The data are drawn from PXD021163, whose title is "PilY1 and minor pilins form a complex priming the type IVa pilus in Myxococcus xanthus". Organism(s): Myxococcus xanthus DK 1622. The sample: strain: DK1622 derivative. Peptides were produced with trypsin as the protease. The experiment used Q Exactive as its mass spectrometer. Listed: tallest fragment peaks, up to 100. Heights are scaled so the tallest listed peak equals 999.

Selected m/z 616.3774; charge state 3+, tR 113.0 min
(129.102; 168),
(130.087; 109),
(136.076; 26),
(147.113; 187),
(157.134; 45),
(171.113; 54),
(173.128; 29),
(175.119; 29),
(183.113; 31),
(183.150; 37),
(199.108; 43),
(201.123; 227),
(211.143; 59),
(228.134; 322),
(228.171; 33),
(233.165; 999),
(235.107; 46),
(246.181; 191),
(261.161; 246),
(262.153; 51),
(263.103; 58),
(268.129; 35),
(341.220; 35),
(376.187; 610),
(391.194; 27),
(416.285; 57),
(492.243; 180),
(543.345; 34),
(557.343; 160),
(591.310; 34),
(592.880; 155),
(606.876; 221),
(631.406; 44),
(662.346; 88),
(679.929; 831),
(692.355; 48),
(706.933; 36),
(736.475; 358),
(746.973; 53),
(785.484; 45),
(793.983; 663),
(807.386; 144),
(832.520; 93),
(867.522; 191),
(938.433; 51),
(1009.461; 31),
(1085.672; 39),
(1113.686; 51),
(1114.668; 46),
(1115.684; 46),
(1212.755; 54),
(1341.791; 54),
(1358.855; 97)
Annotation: 147.113 (y1 +K), 246.181 (y2 +V), 416.285 (y4 +GL), 631.406 (y11^2), 1358.855 (y12 +P), 679.929 (y12^2), 736.475 (y13^2 +L), 793.983 (y14^2 +D), 867.522 (y15^2 +F), 261.161 (b2 +LF), 376.187 (b3 +D), 129.102 (y1-H2O), 130.087 (y1-NH3), 228.171 (y2-H2O), 785.484 (y14-NH3^2), 233.165 (a2), 171.113 (int(LG)), 173.128 (int(SL-CO)), 183.113 (int(SL-H2O)), 183.150 (int(LP-CO)), 199.108 (int(PT)), 201.123 (int(SL)), 211.143 (int(LP)), 235.107 (int(FD-CO)), 263.103 (int(FD))
Candidate: LFDLPTSLRKFLGLVK - 99%
PTMs: none; Chemical formula: C89H147N21O21; Precursor mass error: +1.3 ppm; Backbone bonds with an ion: 8 of 15; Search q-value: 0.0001; Protein match: arsenite-transporting ATPase (MXAN_4041, Q1D553)